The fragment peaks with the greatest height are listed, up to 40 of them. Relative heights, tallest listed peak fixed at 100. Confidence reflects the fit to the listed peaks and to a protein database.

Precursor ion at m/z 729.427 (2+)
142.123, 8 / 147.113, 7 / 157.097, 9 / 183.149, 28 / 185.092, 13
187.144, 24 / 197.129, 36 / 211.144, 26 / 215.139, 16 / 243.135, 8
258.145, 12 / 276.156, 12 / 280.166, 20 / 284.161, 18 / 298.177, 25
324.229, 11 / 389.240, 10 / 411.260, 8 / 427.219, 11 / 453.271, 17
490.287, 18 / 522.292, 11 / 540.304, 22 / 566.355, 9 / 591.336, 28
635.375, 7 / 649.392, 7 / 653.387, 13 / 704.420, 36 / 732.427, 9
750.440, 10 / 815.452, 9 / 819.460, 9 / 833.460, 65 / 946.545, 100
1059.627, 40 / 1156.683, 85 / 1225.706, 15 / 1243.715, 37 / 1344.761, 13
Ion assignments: 147.113 y1 +K, 276.156 y2 +E, 389.240 y3 +I, 490.287 y4 +T, 591.336 y5 +T, 704.420 y6 +L, 833.460 y7 +E, 946.545 y8 +L, 1059.627 y9 +L, 1156.683 y10 +P, 1243.715 y11 +S, 1344.761 y12 +T, 215.139 b2 +IT, 258.145 y2-18, 815.452 y7-18, 1225.706 y11-18, 197.129 b2-18, 284.161 b3-18, 187.144 a2, 157.097 int(SP-28), 183.149 int(PL-28), 185.092 int(SP), 211.144 int(PL), 243.135 int(LE), 280.166 int(SPL-18), 298.177 int(SPL), 324.229 int(PLL), 411.260 int(SPLL), 453.271 int(PLLE), 566.355 int(PLLEL)
Leading candidate: ITSPLLELTTIEK
Estimated probability: 99%
Calculated monoisotopic mass: 1456.8389 Da
Intensity explained: 88%
Protein match: Proteasome subunit alpha type (g.15575, A0A1B6EX92)
Location: 54-66
Measured neutral mass: 1456.839 Da
Stretches of unproven order: none

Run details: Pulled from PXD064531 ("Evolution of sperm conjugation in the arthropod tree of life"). Experimental condition: organism: Cuerna striata; material: spermatostyles (pooled from several males); extract: SDS-PAGE gel slice, in-gel tryptic digest; fraction: gel slice 4. Proteins were cut into peptides with trypsin. The peptides were measured on Orbitrap Fusion Lumos.